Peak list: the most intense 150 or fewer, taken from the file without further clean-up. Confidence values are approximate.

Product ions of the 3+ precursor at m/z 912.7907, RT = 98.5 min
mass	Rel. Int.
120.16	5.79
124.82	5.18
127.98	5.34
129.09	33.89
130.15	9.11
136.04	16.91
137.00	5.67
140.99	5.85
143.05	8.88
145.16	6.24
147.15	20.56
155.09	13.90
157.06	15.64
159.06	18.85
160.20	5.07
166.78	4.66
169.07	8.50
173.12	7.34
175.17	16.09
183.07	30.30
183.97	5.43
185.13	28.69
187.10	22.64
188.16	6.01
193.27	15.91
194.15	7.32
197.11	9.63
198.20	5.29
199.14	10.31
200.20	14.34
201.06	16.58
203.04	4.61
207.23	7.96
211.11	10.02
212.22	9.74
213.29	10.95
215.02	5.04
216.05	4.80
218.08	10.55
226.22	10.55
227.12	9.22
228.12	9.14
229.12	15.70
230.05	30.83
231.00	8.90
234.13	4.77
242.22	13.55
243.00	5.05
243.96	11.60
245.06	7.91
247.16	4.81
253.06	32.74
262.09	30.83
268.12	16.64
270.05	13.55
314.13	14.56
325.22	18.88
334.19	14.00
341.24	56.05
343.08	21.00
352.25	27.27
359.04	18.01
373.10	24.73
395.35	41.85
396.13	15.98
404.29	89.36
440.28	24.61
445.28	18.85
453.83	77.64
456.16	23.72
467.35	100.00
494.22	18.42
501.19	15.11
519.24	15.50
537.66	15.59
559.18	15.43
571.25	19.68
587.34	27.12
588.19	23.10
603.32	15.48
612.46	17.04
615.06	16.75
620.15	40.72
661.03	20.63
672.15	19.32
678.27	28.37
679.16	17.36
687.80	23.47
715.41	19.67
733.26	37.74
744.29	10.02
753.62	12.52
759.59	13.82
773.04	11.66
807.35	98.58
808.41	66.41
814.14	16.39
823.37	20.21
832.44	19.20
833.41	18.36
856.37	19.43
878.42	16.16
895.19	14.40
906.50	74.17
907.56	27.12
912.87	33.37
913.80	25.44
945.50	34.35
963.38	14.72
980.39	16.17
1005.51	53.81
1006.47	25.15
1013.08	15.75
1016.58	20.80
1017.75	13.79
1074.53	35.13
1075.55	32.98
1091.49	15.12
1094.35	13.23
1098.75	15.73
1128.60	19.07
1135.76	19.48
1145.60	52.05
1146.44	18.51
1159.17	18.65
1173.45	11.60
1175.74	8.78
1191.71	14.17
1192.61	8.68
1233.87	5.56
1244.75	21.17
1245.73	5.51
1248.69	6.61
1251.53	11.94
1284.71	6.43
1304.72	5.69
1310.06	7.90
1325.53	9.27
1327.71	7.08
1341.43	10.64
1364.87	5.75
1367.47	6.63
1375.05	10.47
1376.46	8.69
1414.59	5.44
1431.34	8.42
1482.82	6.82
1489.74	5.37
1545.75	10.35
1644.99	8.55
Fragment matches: 129.09 is y1-H2O, 147.15 is y1, 234.13 is b4^2+, 253.06 is b2, 262.09 is y2, 334.19 is b3-H2O, 352.25 is b3, 404.29 is b7^2+, 453.83 is b8^2+, 467.35 is b4, 519.24 is y4, 603.32 is y5-NH3, 620.15 is y5, 678.27 is b6, 715.41 is y6-H2O, 733.26 is y6, 807.35 is b7, 808.41 is b7 iso1, 832.44 is y7, 906.50 is b8, 907.56 is b8 iso1, 945.50 is y8, 1005.51 is b9, 1006.47 is b9 iso1, 1016.58 is y9, 1017.75 is y9 iso1, 1074.53 is b10-H2O, 1128.60 is y10-NH3, 1135.76 is y21^2+, 1145.60 is y10, 1146.44 is y10 iso1, 1173.45 is b11-H2O or b22^2+, 1191.71 is b11, 1192.61 is b11 iso1, 1244.75 is y11, 1245.73 is y11 iso1, 1248.69 is b12, 1545.75 is y14, 1644.99 is y15
Ranking:
- HDVDPNEVVSVGDEVEALVLTKEDK (confidence 99%)
Modifications: none; Elemental formula: C117H190N30O45; Protein match: Small ribosomal subunit protein bS1 (rpsA, A0QYY6); Protein's organism: Mycolicibacterium smegmatis; Measured neutral mass: 2735.350 Da

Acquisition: Species: Mycolicibacterium smegmatis. Experimental condition: material: whole cells; medium: Middlebrook 7H9; time: mid-exponential phase (OD600 0.8); genotype: nagA deletion mutant. Enzyme: trypsin. Analysis was carried out on Orbitrap Fusion. Fragments were measured at unit resolution, so match them within 0.5 m/z.